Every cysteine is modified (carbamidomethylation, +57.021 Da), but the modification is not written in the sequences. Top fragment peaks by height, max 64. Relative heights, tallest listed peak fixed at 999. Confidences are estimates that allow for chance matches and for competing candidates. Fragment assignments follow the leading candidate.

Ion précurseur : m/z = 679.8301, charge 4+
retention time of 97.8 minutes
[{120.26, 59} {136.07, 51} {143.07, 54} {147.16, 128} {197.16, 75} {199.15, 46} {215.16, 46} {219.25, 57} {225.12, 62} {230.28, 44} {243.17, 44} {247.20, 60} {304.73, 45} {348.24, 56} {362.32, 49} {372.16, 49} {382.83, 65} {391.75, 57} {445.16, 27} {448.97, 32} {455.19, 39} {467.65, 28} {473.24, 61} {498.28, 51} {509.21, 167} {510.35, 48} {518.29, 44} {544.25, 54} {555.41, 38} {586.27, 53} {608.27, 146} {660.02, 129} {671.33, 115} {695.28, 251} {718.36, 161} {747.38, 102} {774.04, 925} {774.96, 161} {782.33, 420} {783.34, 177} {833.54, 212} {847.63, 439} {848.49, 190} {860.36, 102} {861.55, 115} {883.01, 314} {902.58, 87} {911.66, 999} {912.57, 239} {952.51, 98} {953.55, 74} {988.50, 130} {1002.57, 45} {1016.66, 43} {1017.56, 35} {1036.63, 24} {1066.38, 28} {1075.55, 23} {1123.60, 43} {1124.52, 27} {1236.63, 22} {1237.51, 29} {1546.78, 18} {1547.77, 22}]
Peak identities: 147.16 y1 +K | 509.21 y4 +M[+15.9949]NT | 608.27 y5 +V | 304.73 y5++ | 695.28 y6 +S | 348.24 y6++ | 782.33 y7 +S | 391.75 y7++ | 952.51 y9 +GL | 247.20 b2 +VF | 586.27 b5 +DSH | 660.02 b11++ | 1546.78 b13 +LD | 774.04 b13++ | 847.63 b14++ +F | 883.01 b15++ +A | 911.66 b16++ +G | 902.58 b16-H2O++ | 1002.57 b18-H2O++ | 219.25 a2 | 671.33 a6 | 510.35 y4 isotope | 783.34 y7 isotope | 953.55 y9 isotope
Suggested sequence: VFDSHISNRFDLDFAGLSSVM[+15.9949]NTK (99%)
Modifications: oxidation on M21; Molecular formula: C119H182N32O39S; Theoretical neutral mass: 2715.2963 Da; Precursor mass error: -1.8 ppm; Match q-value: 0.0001; From protein: Apolipoprotein B-100 (apoba, A0A8N7T7N7); Species: Danio rerio; Precursor neutral mass: 2715.291 Da

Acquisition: Derived from Danio rerio. The sample: material: extracellular vesicles. Proteins were cut into peptides with trypsin. Acquisition details: instrument LTQ Orbitrap, fragmentation HCD. Fragment masses are of low resolution, good to about 0.5 m/z.